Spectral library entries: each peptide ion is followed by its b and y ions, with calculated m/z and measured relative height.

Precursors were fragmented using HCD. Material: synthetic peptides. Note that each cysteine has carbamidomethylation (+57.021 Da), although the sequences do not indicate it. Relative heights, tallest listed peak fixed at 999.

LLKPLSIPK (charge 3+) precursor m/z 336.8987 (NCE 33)
Mz:147.113 intensity:250 ann:y1
Mz:227.175 intensity:30 ann:b2
Mz:244.166 intensity:999 ann:y2
Mz:327.713 intensity:100 ann:y6 2+
Mz:357.250 intensity:50 ann:y3
Mz:383.265 intensity:170 ann:b7 2+
Mz:391.760 intensity:20 ann:y7 2+
Mz:444.282 intensity:90 ann:y4
Mz:452.323 intensity:20 ann:b4
Mz:557.366 intensity:60 ann:y5
Mz:652.439 intensity:40 ann:b6
Mz:654.419 intensity:330 ann:y6

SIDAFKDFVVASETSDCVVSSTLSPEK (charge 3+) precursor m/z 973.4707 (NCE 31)
Mz:147.113 intensity:130 ann:y1
Mz:187.108 intensity:60 ann:y3 2+
Mz:201.123 intensity:120 ann:b2
Mz:276.155 intensity:30 ann:y2
Mz:316.150 intensity:120 ann:b3
Mz:373.208 intensity:999 ann:y3
Mz:387.187 intensity:100 ann:b4
Mz:460.240 intensity:679 ann:y4
Mz:512.261 intensity:70 ann:b9 2+
Mz:534.256 intensity:100 ann:b5
Mz:561.795 intensity:100 ann:b10 2+
Mz:573.324 intensity:90 ann:y5
Mz:597.314 intensity:70 ann:b11 2+
Mz:662.351 intensity:20 ann:b6
Mz:674.372 intensity:160 ann:y6
Mz:755.875 intensity:20 ann:b14 2+
Mz:761.404 intensity:310 ann:y7
Mz:777.378 intensity:110 ann:b7
Mz:848.436 intensity:779 ann:y8
Mz:856.904 intensity:20 ann:b16 2+
Mz:924.446 intensity:190 ann:b8
Mz:947.504 intensity:699 ann:y9
Mz:1023.515 intensity:559 ann:b9
Mz:1046.573 intensity:180 ann:y10
Mz:1122.583 intensity:260 ann:b10
Mz:1193.620 intensity:240 ann:b11
Mz:1206.604 intensity:140 ann:y11
Mz:1280.652 intensity:30 ann:b12
Mz:1321.630 intensity:160 ann:y12
Mz:1408.662 intensity:170 ann:y13
Mz:1409.695 intensity:140 ann:b13
Mz:1509.710 intensity:110 ann:y14
Mz:1510.742 intensity:100 ann:b14

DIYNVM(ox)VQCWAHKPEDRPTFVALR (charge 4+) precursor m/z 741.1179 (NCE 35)
Mz:175.119 intensity:631 ann:y1
Mz:229.118 intensity:552 ann:b2
Mz:288.203 intensity:26 ann:y2
Mz:359.240 intensity:26 ann:y3
Mz:392.182 intensity:158 ann:b3
Mz:480.293 intensity:289 ann:y8 2+
Mz:506.225 intensity:79 ann:b4
Mz:522.623 intensity:53 ann:y13 3+
Mz:537.806 intensity:263 ann:y9 2+
Mz:602.328 intensity:53 ann:y10 2+
Mz:605.293 intensity:53 ann:b5
Mz:608.329 intensity:26 ann:y15 3+
Mz:650.854 intensity:999 ann:y11 2+
Mz:661.672 intensity:158 ann:y16 3+
Mz:704.358 intensity:184 ann:y17 3+
Mz:714.902 intensity:368 ann:y12 2+
Mz:737.381 intensity:263 ann:y18 3+
Mz:783.431 intensity:447 ann:y13 2+
Mz:786.393 intensity:342 ann:y19 3+
Mz:803.477 intensity:131 ann:y7
Mz:818.950 intensity:315 ann:y14 2+
Mz:857.430 intensity:105 ann:y21 3+
Mz:959.578 intensity:79 ann:y8
Mz:992.005 intensity:263 ann:y16 2+
Mz:1056.034 intensity:263 ann:y17 2+
Mz:1105.568 intensity:131 ann:y18 2+

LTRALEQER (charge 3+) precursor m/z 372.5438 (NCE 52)
Mz:175.119 intensity:999 ann:y1
Mz:186.124 intensity:30 ann:b3 2+
Mz:215.139 intensity:160 ann:b2
Mz:304.162 intensity:150 ann:y2
Mz:371.240 intensity:390 ann:b3
Mz:432.220 intensity:80 ann:y3
Mz:442.277 intensity:190 ann:b4
Mz:561.263 intensity:40 ann:y4
Mz:674.347 intensity:20 ann:y5
Mz:745.384 intensity:20 ann:y6

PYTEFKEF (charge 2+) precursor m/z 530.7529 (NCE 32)
Mz:166.086 intensity:655 ann:y1
Mz:261.123 intensity:988 ann:b2
Mz:295.129 intensity:133 ann:y2
Mz:362.171 intensity:377 ann:b3
Mz:383.692 intensity:44 ann:b6 2+
Mz:423.224 intensity:855 ann:y3
Mz:448.213 intensity:278 ann:b7 2+
Mz:491.214 intensity:511 ann:b4
Mz:570.292 intensity:666 ann:y4
Mz:638.282 intensity:278 ann:b5
Mz:699.335 intensity:211 ann:y5
Mz:766.377 intensity:133 ann:b6
Mz:800.383 intensity:999 ann:y6
Mz:895.420 intensity:89 ann:b7
Mz:963.446 intensity:677 ann:y7

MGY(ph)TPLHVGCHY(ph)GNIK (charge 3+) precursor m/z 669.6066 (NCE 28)
Mz:147.113 intensity:130 ann:y1
Mz:189.069 intensity:190 ann:b2
Mz:260.197 intensity:40 ann:y2
Mz:406.179 intensity:20 ann:y6 2+
Mz:432.099 intensity:280 ann:b3
Mz:440.675 intensity:160 ann:b7 2+
Mz:514.705 intensity:110 ann:y8 2+
Mz:533.147 intensity:180 ann:b4
Mz:564.239 intensity:190 ann:y9 2+
Mz:632.768 intensity:280 ann:y10 2+
Mz:674.291 intensity:80 ann:y5
Mz:689.310 intensity:80 ann:y11 2+
Mz:737.837 intensity:759 ann:y12 2+
Mz:743.283 intensity:70 ann:b6
Mz:788.361 intensity:270 ann:y13 2+
Mz:811.350 intensity:80 ann:y6
Mz:874.312 intensity:140 ann:b14 2+
Mz:880.342 intensity:80 ann:b7
Mz:909.875 intensity:240 ann:y14 2+
Mz:930.854 intensity:40 ann:b15 2+
Mz:938.386 intensity:999 ann:y15 2+
Mz:1028.402 intensity:310 ann:y8
Mz:1127.470 intensity:130 ann:y9
Mz:1264.529 intensity:80 ann:y10

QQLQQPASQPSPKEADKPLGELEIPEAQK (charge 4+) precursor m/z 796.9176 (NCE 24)
Mz:147.113 intensity:17 ann:y1
Mz:257.124 intensity:220 ann:b2
Mz:346.208 intensity:51 ann:y3
Mz:370.208 intensity:186 ann:b3
Mz:498.267 intensity:85 ann:b4
Mz:572.304 intensity:119 ann:y5
Mz:626.326 intensity:51 ann:b5
Mz:662.361 intensity:51 ann:y12 2+
Mz:664.693 intensity:17 ann:y18 3+
Mz:685.388 intensity:34 ann:y6
Mz:726.055 intensity:68 ann:y20 3+
Mz:797.752 intensity:135 ann:y22 3+
Mz:814.430 intensity:51 ann:y7
Mz:821.431 intensity:34 ann:y23 3+
Mz:853.782 intensity:999 ann:y24 3+
Mz:896.468 intensity:85 ann:y25 3+
Mz:927.515 intensity:34 ann:y8
Mz:939.154 intensity:68 ann:y26 3+
Mz:976.849 intensity:102 ann:y27 3+
Mz:996.536 intensity:34 ann:y18 2+
Mz:1088.578 intensity:85 ann:y20 2+
Mz:1113.579 intensity:34 ann:y10
Mz:1280.169 intensity:34 ann:y24 2+
Mz:1323.715 intensity:17 ann:y12

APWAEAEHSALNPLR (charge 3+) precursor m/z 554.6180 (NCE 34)
Mz:169.097 intensity:280 ann:b2
Mz:175.119 intensity:210 ann:y1
Mz:193.132 intensity:10 ann:y3 2+
Mz:355.176 intensity:140 ann:b3
Mz:385.256 intensity:290 ann:y3
Mz:426.214 intensity:20 ann:b4
Mz:454.259 intensity:360 ann:y8 2+
Mz:490.217 intensity:80 ann:b9 2+
Mz:499.299 intensity:250 ann:y4
Mz:518.780 intensity:60 ann:y9 2+
Mz:555.256 intensity:130 ann:b5
Mz:612.383 intensity:330 ann:y5
Mz:618.820 intensity:270 ann:y11 2+
Mz:654.339 intensity:999 ann:y12 2+
Mz:683.420 intensity:420 ann:y6
Mz:747.378 intensity:759 ann:y13 2+
Mz:770.452 intensity:969 ann:y7
Mz:795.905 intensity:90 ann:y14 2+
Mz:907.511 intensity:390 ann:y8
Mz:1036.553 intensity:140 ann:y9
Mz:1107.591 intensity:190 ann:y10
Mz:1236.633 intensity:110 ann:y11
Mz:1307.670 intensity:80 ann:y12

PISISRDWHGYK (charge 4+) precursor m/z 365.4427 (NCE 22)
Mz:147.113 intensity:90 ann:y1
Mz:211.144 intensity:140 ann:b2
Mz:252.632 intensity:50 ann:y4 2+
Mz:298.176 intensity:20 ann:b3
Mz:310.176 intensity:50 ann:y2
Mz:345.672 intensity:669 ann:y5 2+
Mz:364.858 intensity:170 ann:b9 3+
Mz:367.198 intensity:330 ann:y3
Mz:383.865 intensity:60 ann:b10 3+
Mz:385.214 intensity:480 ann:b7 2+
Mz:387.865 intensity:40 ann:y9 3+
Mz:416.876 intensity:999 ann:y10 3+
Mz:438.219 intensity:30 ann:b11 3+
Mz:454.570 intensity:370 ann:y11 3+
Mz:481.236 intensity:20 ann:y7 2+
Mz:504.257 intensity:80 ann:y4
Mz:524.752 intensity:360 ann:y8 2+
Mz:575.294 intensity:30 ann:b10 2+
Mz:581.294 intensity:250 ann:y9 2+
Mz:624.810 intensity:759 ann:y10 2+
Mz:690.336 intensity:10 ann:y5